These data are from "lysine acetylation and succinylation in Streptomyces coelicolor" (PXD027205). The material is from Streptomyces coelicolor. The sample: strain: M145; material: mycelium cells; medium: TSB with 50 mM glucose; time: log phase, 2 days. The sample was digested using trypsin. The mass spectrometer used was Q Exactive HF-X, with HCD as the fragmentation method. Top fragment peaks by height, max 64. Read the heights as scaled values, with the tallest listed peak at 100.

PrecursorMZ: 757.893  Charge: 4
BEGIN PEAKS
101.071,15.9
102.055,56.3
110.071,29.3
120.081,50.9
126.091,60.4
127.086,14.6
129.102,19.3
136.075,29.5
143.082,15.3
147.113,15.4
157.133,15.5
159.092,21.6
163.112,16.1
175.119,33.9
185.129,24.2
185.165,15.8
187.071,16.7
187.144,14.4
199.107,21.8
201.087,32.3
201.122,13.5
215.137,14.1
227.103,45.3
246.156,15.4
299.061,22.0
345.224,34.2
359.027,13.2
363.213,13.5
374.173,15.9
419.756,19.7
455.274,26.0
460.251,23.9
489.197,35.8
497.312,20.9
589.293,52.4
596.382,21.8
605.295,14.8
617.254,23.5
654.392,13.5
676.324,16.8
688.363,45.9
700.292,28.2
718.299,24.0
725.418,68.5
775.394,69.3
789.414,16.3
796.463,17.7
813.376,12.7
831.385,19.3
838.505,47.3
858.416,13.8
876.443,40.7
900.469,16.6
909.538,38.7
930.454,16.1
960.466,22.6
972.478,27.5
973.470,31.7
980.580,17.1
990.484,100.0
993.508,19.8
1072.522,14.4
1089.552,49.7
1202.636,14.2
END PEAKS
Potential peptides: {"LAAAK[+42.0106]VELAAEPEFDQTLVNTSVEDVAR": "high, 99%"}
Calculated monoisotopic mass: 3027.5401 Da
Explained intensity: 72%
Cleavages seen: 19 of 27
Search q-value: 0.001
Protein: Guanylate kinase (gmk, Q9KXS0)
Measured neutral mass: 3027.543 Da
Residues the ladder does not order: L1-A2, A3-K5, P12-T17
Explained peaks: 101.071 imm. Q | 102.055 imm. E | 120.081 imm. F | 126.091 imm. K(ac)-NH3 | 143.082 int. AA | 157.133 a2 | 175.119 y1 | 185.129 b2 | 187.144 int. TL-CO | 199.107 int. EP-CO | 201.087 int. AE | 215.137 int. TL | 227.103 int. EP | 246.156 y2 | 345.224 y3 | 363.213 b7^2 | 374.173 int. PEF | 419.756 b8^2 | 455.274 b9^2 | 460.251 y4 | 489.197 int. PEFD | 497.312 b5 | 589.293 y5 | 596.382 b6 | 617.254 int. PEFDQ | 688.363 y6 | 718.299 int. PEFDQT | 725.418 b7 | 775.394 y7 | 838.505 b8 | 876.443 y8 | 909.538 b9 | 960.466 y17^2 | 980.580 b10 | 990.484 y9 | 1072.522 y10-NH3 | 1089.552 y10 | 1202.636 y11